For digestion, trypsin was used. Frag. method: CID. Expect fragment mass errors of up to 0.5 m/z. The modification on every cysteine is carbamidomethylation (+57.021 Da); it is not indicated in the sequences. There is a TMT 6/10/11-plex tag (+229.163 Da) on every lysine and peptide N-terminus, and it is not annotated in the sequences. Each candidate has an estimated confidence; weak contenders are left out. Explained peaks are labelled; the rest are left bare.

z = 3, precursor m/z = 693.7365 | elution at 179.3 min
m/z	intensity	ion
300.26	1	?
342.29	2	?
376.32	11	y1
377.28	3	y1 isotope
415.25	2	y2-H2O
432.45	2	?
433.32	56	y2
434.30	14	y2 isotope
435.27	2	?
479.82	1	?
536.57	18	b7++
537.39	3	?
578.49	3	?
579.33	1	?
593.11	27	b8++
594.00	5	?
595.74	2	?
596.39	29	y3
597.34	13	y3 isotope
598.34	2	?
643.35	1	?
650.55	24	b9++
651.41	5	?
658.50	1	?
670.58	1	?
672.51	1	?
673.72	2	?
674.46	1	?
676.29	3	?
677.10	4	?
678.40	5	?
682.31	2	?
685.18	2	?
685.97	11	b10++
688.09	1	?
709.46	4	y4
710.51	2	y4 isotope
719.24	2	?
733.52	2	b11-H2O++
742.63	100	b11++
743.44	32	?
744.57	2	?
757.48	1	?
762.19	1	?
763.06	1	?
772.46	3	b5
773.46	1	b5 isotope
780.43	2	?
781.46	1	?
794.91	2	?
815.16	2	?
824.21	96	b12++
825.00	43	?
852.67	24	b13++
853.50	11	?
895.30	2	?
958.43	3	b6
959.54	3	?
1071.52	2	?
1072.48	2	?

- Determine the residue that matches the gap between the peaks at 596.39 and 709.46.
  The difference is 113.07, which corresponds to leucine or isoleucine (L/I), residue mass 113.08.

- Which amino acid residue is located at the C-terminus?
  The residue is lysine (K).

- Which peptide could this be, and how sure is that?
  VTNVEWLLDALYGK 0.99